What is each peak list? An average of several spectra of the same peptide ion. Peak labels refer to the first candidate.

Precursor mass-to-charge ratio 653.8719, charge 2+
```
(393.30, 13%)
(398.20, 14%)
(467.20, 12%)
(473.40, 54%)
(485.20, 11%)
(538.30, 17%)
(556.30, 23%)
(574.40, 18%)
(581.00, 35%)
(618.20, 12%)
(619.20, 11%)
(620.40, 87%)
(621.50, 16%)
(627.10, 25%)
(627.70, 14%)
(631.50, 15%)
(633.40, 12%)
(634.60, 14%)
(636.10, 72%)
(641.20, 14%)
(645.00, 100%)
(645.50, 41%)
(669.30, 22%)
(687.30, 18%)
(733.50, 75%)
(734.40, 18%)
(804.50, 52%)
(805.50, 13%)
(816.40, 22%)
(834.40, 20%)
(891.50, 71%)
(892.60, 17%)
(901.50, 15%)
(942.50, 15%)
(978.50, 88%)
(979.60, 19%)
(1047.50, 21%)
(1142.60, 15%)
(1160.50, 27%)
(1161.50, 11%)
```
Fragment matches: b5-H2O 398.20; y4 473.40; b6-H2O 485.20; b7-H2O 556.30; b7 574.40; y5 620.40; y5 M+1 621.50; precursor-H2O²⁺ 645.00; b8-H2O 669.30; b8 687.30; y6 733.50; y6 M+1 734.40; y7 804.50; y7 M+1 805.50; b9-H2O 816.40; b9 834.40; y8 891.50; y8 M+1 892.60; y9 978.50; y9 M+1 979.60; b11 1047.50; b12-H2O 1142.60
Rank 1: AGSLSSAIFNVLK
Confidence: almost certain, 99%
Modified residues: none | Elemental formula: C59H99N15O18 | Theoretical neutral mass: 1305.7293 Da | Intensity explained: 68% | Source protein: Protein bem46 (bem46, P54069)

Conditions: Sample species: Schizosaccharomyces pombe. Fragmentation = CID. Fragment m/z values are accurate only to about 0.5.